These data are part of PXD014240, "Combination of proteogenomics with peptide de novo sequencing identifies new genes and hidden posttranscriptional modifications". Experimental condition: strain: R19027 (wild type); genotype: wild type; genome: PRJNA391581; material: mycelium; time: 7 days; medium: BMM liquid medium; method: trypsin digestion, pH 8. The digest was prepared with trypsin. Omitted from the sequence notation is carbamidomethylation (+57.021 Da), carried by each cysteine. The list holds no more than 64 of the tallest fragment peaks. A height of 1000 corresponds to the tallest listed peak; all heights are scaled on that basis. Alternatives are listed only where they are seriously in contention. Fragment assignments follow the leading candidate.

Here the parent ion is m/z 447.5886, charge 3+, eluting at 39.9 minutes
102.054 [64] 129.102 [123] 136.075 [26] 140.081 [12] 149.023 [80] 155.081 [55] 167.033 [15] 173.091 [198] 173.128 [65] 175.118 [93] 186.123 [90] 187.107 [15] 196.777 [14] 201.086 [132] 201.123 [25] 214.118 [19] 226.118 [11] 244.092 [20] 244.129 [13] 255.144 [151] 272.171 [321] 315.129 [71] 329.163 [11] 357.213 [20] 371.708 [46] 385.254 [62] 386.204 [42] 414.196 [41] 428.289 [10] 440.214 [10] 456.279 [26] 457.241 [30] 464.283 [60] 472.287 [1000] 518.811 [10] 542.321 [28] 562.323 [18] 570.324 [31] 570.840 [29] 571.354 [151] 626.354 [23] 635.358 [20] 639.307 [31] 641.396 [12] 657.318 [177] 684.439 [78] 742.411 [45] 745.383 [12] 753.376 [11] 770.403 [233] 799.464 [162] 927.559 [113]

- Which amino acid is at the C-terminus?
  Arginine (R)

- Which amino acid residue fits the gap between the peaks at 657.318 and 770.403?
  The observed gap, 113.085, agrees with the residue mass of leucine or isoleucine (L/I), 113.084.

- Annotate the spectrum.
  * 175.118 = y1 +R
* 272.171 = y2 +P
* 385.254 = y3 +I
* 472.287 = y4 +S
* 571.354 = y5 +V
* 684.439 = y6 +L
* 799.464 = y7 +D
* 927.559 = y8 +K
* 464.283 = y8^2+
* 570.840 = y10^2+ +NV
* 635.358 = y11^2+ +E
* 201.086 = b2 +AE
* 315.129 = b3 +N
* 414.196 = b4 +V
* 657.318 = b6 +KD
* 329.163 = b6^2+
* 770.403 = b7 +L
* 255.144 = y2-NH3
* 562.323 = y10-NH3^2+
* 626.354 = y11-H2O^2+
* 639.307 = b6-H2O
* 753.376 = b7-NH3
* 173.091 = a2
* 386.204 = a4
* 742.411 = a7
* 173.128 = SI-CO internal
* 186.123 = NV-CO internal
* 187.107 = VS internal
* 201.123 = SI internal
* 214.118 = NV internal
* 244.092 = EN internal
* 244.129 = KD internal
* 357.213 = KDL internal
* 456.279 = VKDL internal
* 457.241 = NVKD internal
* 102.054 = imm. E

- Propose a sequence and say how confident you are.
  AENVKDLVSIPR
Probability: 0.99

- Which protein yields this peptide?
  ubiquitinyl hydrolase 1 (SMACR_08750, A0A8S9A009), residues 1162 to 1173.

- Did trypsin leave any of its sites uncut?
  1 missed: after K5.

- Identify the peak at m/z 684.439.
  At m/z 684.439: y6, corresponding to the last 6 residues (LVSIPR), charge 1+.

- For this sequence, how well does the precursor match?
  The computed m/z is 447.5893; the error is therefore -1.5 ppm.